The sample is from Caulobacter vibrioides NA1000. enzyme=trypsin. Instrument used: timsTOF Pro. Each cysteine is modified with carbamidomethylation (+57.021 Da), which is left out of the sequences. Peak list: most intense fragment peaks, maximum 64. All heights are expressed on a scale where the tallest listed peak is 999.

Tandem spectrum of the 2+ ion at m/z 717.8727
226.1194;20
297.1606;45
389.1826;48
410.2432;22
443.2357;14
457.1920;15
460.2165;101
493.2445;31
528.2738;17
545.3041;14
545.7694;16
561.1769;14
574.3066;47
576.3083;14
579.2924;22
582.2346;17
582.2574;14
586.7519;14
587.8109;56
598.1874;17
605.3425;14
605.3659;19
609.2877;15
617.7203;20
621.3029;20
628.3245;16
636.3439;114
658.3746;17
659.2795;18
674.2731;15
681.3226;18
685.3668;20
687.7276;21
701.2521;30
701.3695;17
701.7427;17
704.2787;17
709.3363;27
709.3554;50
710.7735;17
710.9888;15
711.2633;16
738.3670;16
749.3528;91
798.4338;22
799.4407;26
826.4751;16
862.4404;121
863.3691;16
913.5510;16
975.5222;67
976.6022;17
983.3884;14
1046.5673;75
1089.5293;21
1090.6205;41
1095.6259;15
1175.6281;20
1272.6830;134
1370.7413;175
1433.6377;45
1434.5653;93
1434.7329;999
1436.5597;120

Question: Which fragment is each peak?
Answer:
389.18,b3
460.22,b4
493.24,y4
579.29,y10-NH3^2
587.81,y10^2
621.30,y5
636.34,y11^2
709.36,parent-NH3^2
749.35,y6
862.44,y7
975.52,y8
1046.57,y9
1089.53,b9
1434.73,parent

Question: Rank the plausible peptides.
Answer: YPQAIIQQM(+15.99)QAK
Chance of being right: 0.99

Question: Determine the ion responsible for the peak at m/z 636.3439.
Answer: Peak m/z 636.3439 -> y11^2: the last 11 residues (PQAIIQQMQAK), charge 2+.

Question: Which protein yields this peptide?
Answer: Stomatin/prohibitin-related protein (CCNA_02619, A0A0H3CA87), residues 215 to 226.

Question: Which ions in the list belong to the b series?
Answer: b3, b4 and b9.